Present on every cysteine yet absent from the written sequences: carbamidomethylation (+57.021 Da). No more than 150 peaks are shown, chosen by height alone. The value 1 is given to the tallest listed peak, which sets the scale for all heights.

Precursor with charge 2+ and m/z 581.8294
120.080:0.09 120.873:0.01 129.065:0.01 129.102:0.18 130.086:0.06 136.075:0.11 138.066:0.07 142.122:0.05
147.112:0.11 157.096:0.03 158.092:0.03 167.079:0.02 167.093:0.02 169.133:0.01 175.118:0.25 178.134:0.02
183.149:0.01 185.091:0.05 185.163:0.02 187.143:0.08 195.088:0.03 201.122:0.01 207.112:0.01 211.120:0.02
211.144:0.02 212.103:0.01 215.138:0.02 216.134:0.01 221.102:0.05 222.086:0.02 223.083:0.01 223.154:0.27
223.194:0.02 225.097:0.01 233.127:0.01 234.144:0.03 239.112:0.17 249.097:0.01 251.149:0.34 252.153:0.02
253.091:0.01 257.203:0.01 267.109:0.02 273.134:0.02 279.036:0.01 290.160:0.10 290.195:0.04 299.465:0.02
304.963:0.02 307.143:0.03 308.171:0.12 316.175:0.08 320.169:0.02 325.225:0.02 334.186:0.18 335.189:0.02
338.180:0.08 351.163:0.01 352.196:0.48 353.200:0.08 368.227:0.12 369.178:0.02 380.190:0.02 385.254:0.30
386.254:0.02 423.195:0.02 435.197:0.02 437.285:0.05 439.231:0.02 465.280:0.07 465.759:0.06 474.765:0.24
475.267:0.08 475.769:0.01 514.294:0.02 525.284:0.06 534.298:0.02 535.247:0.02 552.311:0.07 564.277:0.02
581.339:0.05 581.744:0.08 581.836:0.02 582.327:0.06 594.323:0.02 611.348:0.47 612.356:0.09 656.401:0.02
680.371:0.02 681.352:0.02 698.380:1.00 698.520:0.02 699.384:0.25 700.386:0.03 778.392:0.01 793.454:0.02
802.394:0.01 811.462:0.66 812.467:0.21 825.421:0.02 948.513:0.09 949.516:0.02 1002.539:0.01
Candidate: LTHLSPEPLR
Estimated confidence: very strong
Modified residues: none; Formula: C52H87N15O15; Calculated monoisotopic mass: 1161.6506 Da; Cleavages seen: 8 of 9; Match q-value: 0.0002; Protein's organism: Mus musculus; Measured neutral mass: 1161.644 Da; Order not shown by the fragments: P8-L9
Matched peaks: 157.096 (int. SP-CO), 158.092 (y(1)-NH3+), 167.079 (int. SP-H2O), 175.118 (y(1)+), 183.149 (int. PL-CO), 185.091 (int. SP), 187.143 (a(2)+), 201.122 (int. LS), 211.120 (int. TH-CO), 211.144 (int. PL), 215.138 (b(2)+), 221.102 (int. TH-H2O), 223.154 (int. HL-CO), 239.112 (int. TH), 251.149 (int. HL), 252.153 (int. HL isotope), 320.169 (int. HLS-H2O), 334.186 (b(3)-H2O+), 335.189 (b(3)-H2O+ isotope), 338.180 (int. HLS), 352.196 (b(3)+), 353.200 (b(3)+ isotope), 368.227 (y(3)-NH3+), 385.254 (y(3)+), 386.254 (y(3)+ isotope), 437.285 (a(4)+), 439.231 (int. THLS), 465.280 (b(4)+), 465.759 (y(8)-H2O++), 474.765 (y(8)++), 475.267 (y(8)++ isotope), 475.769 (y(8)++ 2nd isotope), 514.294 (y(4)+), 525.284 (y(9)++), 534.298 (b(5)-H2O+), 552.311 (b(5)+), 594.323 (y(5)-NH3+), 611.348 (y(5)+), 612.356 (y(5)+ isotope), 680.371 (y(6)-H2O+), 681.352 (y(6)-NH3+), 698.380 (y(6)+), 699.384 (y(6)+ isotope), 700.386 (y(6)+ 2nd isotope), 793.454 (y(7)-H2O+), 811.462 (y(7)+), 812.467 (y(7)+ isotope), 948.513 (y(8)+), 949.516 (y(8)+ isotope)

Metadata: Species: Mus musculus. The sample: material: male germ cells; fraction: fraction 3. Enzymatic digestion was performed using trypsin. The spectra come from Q Exactive HF, and fragmentation was by HCD.